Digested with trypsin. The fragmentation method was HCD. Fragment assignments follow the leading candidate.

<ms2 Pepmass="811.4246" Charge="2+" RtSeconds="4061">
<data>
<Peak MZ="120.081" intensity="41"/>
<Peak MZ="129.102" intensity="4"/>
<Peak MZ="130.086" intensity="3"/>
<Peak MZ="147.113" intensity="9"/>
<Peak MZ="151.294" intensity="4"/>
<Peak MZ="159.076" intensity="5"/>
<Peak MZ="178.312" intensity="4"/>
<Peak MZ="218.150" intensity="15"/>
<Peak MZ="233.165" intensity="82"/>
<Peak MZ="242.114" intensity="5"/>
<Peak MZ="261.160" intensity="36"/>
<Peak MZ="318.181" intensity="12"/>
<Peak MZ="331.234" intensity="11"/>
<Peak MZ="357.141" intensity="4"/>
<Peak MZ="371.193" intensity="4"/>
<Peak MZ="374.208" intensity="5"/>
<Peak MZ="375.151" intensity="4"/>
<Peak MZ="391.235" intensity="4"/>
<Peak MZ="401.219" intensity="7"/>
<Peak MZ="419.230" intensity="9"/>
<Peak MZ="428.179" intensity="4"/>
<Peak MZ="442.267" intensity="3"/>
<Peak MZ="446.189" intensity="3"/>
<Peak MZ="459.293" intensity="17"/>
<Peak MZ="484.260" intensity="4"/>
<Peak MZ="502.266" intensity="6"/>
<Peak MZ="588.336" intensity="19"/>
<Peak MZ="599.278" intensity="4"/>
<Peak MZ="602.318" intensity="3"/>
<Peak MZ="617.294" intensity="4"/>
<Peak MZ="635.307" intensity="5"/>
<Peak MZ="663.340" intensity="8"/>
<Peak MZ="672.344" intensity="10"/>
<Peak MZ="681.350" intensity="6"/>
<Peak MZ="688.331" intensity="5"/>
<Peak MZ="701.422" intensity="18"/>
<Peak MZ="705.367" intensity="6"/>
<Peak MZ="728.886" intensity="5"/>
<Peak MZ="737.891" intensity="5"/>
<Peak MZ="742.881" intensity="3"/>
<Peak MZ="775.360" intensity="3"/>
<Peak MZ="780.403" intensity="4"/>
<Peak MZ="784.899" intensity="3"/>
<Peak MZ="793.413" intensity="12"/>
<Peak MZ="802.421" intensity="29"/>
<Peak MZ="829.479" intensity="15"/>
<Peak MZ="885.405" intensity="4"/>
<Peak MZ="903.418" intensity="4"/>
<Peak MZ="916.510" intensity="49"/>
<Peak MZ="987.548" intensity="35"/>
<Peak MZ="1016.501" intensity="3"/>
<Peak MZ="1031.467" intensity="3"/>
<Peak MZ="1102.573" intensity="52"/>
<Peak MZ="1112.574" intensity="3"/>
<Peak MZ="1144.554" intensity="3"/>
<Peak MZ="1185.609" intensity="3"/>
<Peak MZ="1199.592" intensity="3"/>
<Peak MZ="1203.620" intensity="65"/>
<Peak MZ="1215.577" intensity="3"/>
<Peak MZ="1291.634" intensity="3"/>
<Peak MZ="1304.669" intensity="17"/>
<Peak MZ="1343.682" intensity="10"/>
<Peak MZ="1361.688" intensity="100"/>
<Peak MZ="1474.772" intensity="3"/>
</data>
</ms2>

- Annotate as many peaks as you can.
  147.113: y1 +K
218.150: y2 +A
331.234: y3 +L
459.293: y4 +Q
588.336: y5 +E
701.422: y6 +L
829.479: y7 +Q
916.510: y8 +S
987.548: y9 +A
1102.573: y10 +D
1203.620: y11 +T
602.318: y11^2
1304.669: y12 +T
1361.688: y13 +G
681.350: y13^2
1474.772: y14 +L
737.891: y14^2
261.160: b2 +FL
318.181: b3 +G
419.230: b4 +T
635.307: b6 +TD
129.102: y1-H2O
130.086: y1-NH3
442.267: y4-NH3
1185.609: y11-H2O
1343.682: y13-H2O
672.344: y13-H2O^2
728.886: y14-H2O^2
401.219: b4-H2O
502.266: b5-H2O
617.294: b6-H2O
688.331: b7-H2O
775.360: b8-H2O
903.418: b9-H2O
1016.501: b10-H2O
233.165: a2
391.235: a4
802.421: parent-H2O^2
159.076: GT internal
371.193: QLE internal
375.151: GTTD internal
120.081: immonium F

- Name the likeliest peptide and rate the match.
  FLGTTDASQLEQLAK, secure, 99%

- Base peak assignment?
  At m/z 1361.688: y13, corresponding to the last 13 residues (GTTDASQLEQLAK), charge 1+.